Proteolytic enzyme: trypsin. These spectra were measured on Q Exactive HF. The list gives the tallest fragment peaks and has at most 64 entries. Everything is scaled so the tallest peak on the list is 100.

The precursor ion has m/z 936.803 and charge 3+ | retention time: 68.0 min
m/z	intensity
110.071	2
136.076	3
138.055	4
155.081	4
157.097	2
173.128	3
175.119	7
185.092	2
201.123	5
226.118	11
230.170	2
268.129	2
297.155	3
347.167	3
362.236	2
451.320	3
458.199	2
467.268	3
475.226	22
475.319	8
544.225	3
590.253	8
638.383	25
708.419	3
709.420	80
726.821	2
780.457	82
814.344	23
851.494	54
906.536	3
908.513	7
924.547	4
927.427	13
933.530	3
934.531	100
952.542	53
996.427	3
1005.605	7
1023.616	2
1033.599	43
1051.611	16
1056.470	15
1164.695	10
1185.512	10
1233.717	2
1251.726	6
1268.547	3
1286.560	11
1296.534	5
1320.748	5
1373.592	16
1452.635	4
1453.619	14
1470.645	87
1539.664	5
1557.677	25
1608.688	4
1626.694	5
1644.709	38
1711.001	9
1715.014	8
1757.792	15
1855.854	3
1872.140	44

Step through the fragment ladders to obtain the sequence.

The precursor at m/z 936.803 with charge 3+ has a neutral mass of 2807.387 Da.

y ions, from the C-terminus, starting at water plus a proton (19.018):
y1 175.119: +156.101 = R
y3 347.167: +172.048 = a gap that could be D + G
y4 475.226: +128.059 = Q
y5 590.253: +115.027 = D
y7 814.344: +224.091 = a gap that could be H + S
y8 927.427: +113.083 = L/I
y9 1056.470: +129.043 = E
y10 1185.512: +129.042 = E
y11 1286.560: +101.048 = T
y12 1373.592: +87.032 = S
y13 1470.645: +97.053 = P
y14 1557.677: +87.032 = S
y15 1644.709: +87.032 = S
y16 1757.792: +113.083 = L/I
The last y ion falls 1050.60 short of MH+, which corresponds to a gap, left open

With a proton (1.007) as the starting point, the b ladder from the N-terminus reads:
b1 362.236: +361.229 = G with the terminal +304.21
b2 475.319: +113.083 = L/I
b3 638.383: +163.064 = Y
b4 709.420: +71.037 = A
b5 780.457: +71.037 = A
b6 851.494: +71.037 = A
b7 952.542: +101.048 = T
b8 1051.611: +99.069 = V
b9 1164.695: +113.084 = L/I
b10 1251.726: +87.031 = S

Result: [+304.2071]-GLYAAATVLSSPSTEEL[gap 224.091]DQ[gap 172.048]R, incomplete where a mass is shown. Leu and Ile weigh the same, so both are written L.

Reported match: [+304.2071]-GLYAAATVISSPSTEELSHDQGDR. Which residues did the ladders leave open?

SH accounts for the 224.091 gap (calc. 224.091).
GD accounts for the 172.048 gap (calc. 172.048).
Its calculated mass is 2807.390 Da, and the precursor gives 2807.387.

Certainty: 99%
Explained peaks:
- 175.119: y1+
- 347.167: y3+
- 475.226: y4+
- 590.253: y5+
- 814.344: y7+
- 927.427: y8+
- 1056.470: y9+
- 1185.512: y10+
- 1286.560: y11+
- 1373.592: y12+
- 1470.645: y13+
- 1557.677: y14+
- 1644.709: y15+
- 1757.792: y16+
- 362.236: b1+
- 475.319: b2+
- 638.383: b3+
- 709.420: b4+
- 780.457: b5+
- 851.494: b6+
- 952.542: b7+
- 1051.611: b8+
- 1164.695: b9+
- 1251.726: b10+
- 458.199: y4-NH3+
- 1268.547: y11-H2O+
- 1452.635: y13-H2O+
- 1453.619: y13-NH3+
- 726.821: y13-H2O++
- 1539.664: y14-H2O+
- 1626.694: y15-H2O+
- 934.531: b7-H2O+
- 1033.599: b8-H2O+
- 1233.717: b10-H2O+
- 1320.748: b11-H2O+
- 924.547: a7+
- 1023.616: a8+
- 157.097: internal-SP-CO
- 173.128: internal-TV-CO
- 185.092: internal-SP
- 201.123: internal-TV
- 544.225: internal-PSTEE
- 110.071: imm H
- 136.076: imm Y